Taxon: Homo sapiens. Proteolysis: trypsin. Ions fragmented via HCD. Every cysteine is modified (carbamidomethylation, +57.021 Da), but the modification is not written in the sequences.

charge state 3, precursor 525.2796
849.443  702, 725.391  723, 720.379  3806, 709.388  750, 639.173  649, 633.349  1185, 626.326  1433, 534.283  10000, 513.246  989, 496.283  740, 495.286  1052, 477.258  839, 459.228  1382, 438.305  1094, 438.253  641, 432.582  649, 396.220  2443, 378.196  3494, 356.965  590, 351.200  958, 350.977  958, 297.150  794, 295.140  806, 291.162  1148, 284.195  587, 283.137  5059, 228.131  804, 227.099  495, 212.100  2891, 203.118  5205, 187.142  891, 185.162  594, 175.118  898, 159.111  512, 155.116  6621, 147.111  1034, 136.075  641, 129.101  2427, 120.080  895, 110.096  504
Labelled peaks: y6 at 534.28; a2 at 203.12; int PNA at 283.14; y8 at 720.38; y4 at 378.20; int PN at 212.10; int PNAI at 396.22; y1-18 at 129.10; b6 at 626.33; y7 at 633.35; y3 at 291.16; int PNAIV at 495.29; y1 at 147.11; b5 at 513.25; y5 at 477.26; int VQ at 228.13; b7 at 725.39; int AIV at 284.20
Proposed sequence: VMPNAIVQSVGVSSGK via the M+1 peak [possible] or VMPNAIVQ(deam)SVGVSSGK [possible]
Either deamidation, or the instrument picked a heavier isotope.
Source protein: Apoptosis-inducing factor 1, mitochondrial (AIFM1, O95831)
Location: 363-378
Taxon: Homo sapiens
Observed mass: 1572.817 Da (M+1 peak)